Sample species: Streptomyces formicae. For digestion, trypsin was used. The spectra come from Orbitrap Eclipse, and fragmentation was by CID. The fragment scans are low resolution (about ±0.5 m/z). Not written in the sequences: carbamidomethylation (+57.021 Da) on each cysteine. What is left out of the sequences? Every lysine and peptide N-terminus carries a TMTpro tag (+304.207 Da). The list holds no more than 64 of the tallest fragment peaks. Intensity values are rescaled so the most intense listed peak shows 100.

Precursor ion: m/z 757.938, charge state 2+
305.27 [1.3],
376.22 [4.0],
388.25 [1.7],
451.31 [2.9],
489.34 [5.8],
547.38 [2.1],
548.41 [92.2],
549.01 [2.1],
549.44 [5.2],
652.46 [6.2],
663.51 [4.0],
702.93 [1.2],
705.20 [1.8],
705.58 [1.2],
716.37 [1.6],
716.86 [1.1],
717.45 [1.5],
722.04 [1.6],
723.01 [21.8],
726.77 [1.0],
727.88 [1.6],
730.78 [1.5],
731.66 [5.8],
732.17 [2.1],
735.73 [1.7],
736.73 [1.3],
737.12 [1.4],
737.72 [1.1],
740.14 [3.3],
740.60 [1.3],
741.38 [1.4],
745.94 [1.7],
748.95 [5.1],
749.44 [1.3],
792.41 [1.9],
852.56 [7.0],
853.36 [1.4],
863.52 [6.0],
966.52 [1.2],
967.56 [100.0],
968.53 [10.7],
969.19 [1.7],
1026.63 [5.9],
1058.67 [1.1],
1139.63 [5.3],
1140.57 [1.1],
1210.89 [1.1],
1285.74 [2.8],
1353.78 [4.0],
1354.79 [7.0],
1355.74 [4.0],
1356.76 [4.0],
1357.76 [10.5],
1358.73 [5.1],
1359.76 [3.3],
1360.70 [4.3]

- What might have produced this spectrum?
  1) ALYAEDPK (0.99)

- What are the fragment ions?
  b1 376.22, y1 451.31, b2 489.34, y2 548.41, b3 652.46, y3 663.51, prec-H2O 2+ 748.95, b5 852.56, b5 iso1 853.36, y5 863.52, b6 967.56, b6 iso1 968.53, y6 1026.63, y7 1139.63, y7 iso1 1140.57

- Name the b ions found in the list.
  b1, b2, b3, b5 and b6.

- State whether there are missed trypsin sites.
  Count: 0.